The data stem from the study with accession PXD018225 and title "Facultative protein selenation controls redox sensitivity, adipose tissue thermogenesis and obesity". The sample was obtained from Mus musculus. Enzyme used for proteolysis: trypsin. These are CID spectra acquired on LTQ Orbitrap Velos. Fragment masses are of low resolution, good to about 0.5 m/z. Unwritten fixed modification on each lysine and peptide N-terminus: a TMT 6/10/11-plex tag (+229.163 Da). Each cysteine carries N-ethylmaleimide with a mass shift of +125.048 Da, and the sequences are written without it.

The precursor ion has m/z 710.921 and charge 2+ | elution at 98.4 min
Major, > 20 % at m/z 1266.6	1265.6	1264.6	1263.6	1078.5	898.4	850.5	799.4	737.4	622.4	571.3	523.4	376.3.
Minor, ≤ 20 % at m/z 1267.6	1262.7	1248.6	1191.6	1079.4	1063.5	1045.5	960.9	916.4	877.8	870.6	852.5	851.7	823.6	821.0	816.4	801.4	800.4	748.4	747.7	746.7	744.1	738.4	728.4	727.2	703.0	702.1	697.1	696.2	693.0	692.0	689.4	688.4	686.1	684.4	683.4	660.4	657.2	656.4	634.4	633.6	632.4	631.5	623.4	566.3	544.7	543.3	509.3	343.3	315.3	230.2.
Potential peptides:
1) LCLDVFK: 0.99
Modifications: only the fixed ones | Backbone bonds with an ion: 6 of 6 | Protein: Pentatricopeptide repeat-containing protein 1, mitochondrial (Ptcd1, Q8C2E4) | Location: 263-269 | Neutral mass: 1419.827 Da
Identified fragments:
- a1, 315.3
- b1, 343.3
- y1, 376.3
- y2, 523.4
- a2, 543.3
- b2, 571.3
- y3, 622.4
- y3 13C, 623.4
- a3, 656.4
- b3, 684.4
- precursor-18(2+), 702.1
- y4, 737.4
- y4 13C, 738.4
- b4, 799.4
- b4 13C, 800.4
- y5, 850.5
- y5 13C, 851.7
- b5, 898.4
- b6, 1045.5
- y6, 1078.5
- y6 13C, 1079.4